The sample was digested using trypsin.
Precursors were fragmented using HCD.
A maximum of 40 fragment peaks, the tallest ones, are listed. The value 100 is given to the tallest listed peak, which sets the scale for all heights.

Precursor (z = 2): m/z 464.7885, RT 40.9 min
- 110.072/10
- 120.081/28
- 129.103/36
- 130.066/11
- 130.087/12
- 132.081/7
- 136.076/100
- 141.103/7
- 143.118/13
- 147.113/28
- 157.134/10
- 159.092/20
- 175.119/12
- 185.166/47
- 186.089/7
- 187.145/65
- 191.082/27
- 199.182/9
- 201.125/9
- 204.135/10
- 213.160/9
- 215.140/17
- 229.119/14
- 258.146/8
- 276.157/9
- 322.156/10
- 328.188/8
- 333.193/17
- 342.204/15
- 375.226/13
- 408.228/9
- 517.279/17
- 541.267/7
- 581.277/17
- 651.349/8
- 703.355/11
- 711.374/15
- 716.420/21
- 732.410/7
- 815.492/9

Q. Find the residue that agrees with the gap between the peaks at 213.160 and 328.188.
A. Measured gap 115.028 versus residue mass 115.027: a match to aspartate (D).

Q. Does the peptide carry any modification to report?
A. The answer is no.

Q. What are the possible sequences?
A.
  LVDVLLEK: very likely, 85%

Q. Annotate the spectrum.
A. y1-H2O (129.103), y1-NH3 (130.087), y1 (147.113), a2 (185.166), b2 (213.160), y2-H2O (258.146), y2 (276.157), b3 (328.188), y6 (716.420), y7 (815.492)

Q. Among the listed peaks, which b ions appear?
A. b2 and b3.

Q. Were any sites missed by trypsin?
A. No, none.

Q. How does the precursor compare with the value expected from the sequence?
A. Error -1.8 ppm vs. calculated m/z 464.7893.